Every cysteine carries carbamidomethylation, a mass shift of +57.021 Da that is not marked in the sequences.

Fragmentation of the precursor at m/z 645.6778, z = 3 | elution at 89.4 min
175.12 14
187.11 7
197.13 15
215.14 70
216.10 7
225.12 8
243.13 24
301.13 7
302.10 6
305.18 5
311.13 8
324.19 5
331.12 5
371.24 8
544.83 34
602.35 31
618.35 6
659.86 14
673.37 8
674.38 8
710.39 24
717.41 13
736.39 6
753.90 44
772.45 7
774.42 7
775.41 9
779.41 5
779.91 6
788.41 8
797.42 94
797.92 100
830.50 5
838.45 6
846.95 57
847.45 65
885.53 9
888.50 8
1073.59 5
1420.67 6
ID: EIVSSTDDSVIVYRPVR
Estimated confidence: very high, 99%
Mods: none | Theoretical neutral mass: 1934.0109 Da | Explained intensity: 83% | Bonds covered: 9 of 16 | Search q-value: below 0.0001 | Source protein: Methyl-accepting chemotaxis protein (trg, Q6MJZ4) | Location: 145-161 | Measured neutral mass: 1934.012 Da | Order not shown by the fragments: E1-I2, S9-R14, P15-V16
Marked peaks:
| m/z | ion |
|---|---|
| 175.12 | y1+ |
| 187.11 | internal VS |
| 197.13 | internal PV |
| 215.14 | a2+ |
| 225.12 | b2-H2O+ |
| 243.13 | b2+ |
| 324.19 | b3-H2O+ |
| 371.24 | y3+ |
| 544.83 | y9++ |
| 602.35 | y10++ |
| 659.86 | y11++ |
| 710.39 | y12++ |
| 753.90 | y13++ |
| 772.45 | y6-NH3+ |
| 788.41 | y14-H2O++ |
| 797.42 | y14++ |
| 797.92 | y14++ iso1 |
| 846.95 | y15++ |
| 847.45 | y15++ iso1 |
| 885.53 | y7-NH3+ |

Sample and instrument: Conditions of this sample: organism: Bdellovibrio bacteriovorus; material: cells; extract: whole cell extract; method: Q Exactive, HCD, 120 min gradient. The digesting enzyme was trypsin. Method used for fragmentation: HCD.